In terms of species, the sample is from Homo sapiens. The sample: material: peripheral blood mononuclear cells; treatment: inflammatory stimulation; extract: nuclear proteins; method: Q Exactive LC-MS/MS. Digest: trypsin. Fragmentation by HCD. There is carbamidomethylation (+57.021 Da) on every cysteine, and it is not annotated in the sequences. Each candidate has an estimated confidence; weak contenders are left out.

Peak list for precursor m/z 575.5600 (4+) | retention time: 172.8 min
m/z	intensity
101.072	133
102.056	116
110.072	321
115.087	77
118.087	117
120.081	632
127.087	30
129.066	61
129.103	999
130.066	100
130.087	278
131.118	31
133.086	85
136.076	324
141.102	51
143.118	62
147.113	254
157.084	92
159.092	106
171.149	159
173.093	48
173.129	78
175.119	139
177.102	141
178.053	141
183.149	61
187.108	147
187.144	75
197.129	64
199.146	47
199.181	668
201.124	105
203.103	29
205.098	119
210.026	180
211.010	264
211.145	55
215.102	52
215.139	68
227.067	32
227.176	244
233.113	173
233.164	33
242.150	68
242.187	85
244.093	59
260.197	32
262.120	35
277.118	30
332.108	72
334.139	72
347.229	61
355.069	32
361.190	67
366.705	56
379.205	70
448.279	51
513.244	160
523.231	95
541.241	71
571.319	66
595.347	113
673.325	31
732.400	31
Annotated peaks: immonium E 102.06 | immonium H 110.07 | immonium F 120.08 | y1-H2O 129.10 | y1-NH3 130.09 | immonium Y 136.08 | y1 147.11 | a2 199.18 | b2 227.18 | y2-H2O 242.19 | y2 260.20 | GFE internal 334.14 | y3 347.23 | y6++ 366.71 | y4 448.28 | y5 595.35 | y6 732.40
Peptide call: ILLLKGFELM[Oxidation]DDYHFTSIK
Confidence: 0.90
PTMs: oxidation on M10
Formula: C108H167N23O30S
Mass error: +6.0 ppm
Intensity explained: 52%
Protein match: Myeloid cell nuclear differentiation antigen (MNDA, P41218)
Residues: 8-26
Species: Homo sapiens
Observed mass: 2298.211 Da
Residues the ladder does not order: L3-Y13